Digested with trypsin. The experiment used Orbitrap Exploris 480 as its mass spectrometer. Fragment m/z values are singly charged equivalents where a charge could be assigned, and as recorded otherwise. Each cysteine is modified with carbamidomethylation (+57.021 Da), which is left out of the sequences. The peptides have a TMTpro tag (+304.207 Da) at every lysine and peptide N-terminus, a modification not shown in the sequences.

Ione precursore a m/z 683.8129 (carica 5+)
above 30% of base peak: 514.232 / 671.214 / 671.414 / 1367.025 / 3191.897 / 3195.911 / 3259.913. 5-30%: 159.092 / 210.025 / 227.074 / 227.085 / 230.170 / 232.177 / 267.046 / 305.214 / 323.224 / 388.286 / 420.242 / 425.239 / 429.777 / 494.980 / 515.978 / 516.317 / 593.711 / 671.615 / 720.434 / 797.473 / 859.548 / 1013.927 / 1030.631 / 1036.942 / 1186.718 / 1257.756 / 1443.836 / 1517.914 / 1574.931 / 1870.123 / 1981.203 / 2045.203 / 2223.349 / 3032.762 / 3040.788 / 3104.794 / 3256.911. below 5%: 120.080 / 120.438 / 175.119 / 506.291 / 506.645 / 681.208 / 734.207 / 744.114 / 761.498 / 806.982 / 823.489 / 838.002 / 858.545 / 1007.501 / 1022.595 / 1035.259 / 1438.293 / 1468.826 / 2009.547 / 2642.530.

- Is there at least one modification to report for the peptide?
  Yes. To report: oxidation on M3.

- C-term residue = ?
  The residue is arginine (R).

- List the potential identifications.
  DNM[Oxidation]KKPVVGFIAGVTAPPGKR (0.99)

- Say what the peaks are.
  y1 +R at 175.119; y4 +PGK at 761.498; y5 +P at 858.545; y5++ at 429.777; y7 +TA at 1030.631; y9 +GV at 1186.718; y10 +A at 1257.756; y12 +FI at 1517.914; y12+++ at 506.645; y13 +G at 1574.931; y16 +PVV at 1870.123; b1 +D at 420.242; b5+++ at 515.978; b10 at 2045.203; b10-CH4SO at 1981.203; a2 at 506.291; imm F at 120.080; cleaved tag at 305.214; b5+++ isotope at 516.317

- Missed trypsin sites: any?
  2, namely after K4 and K20.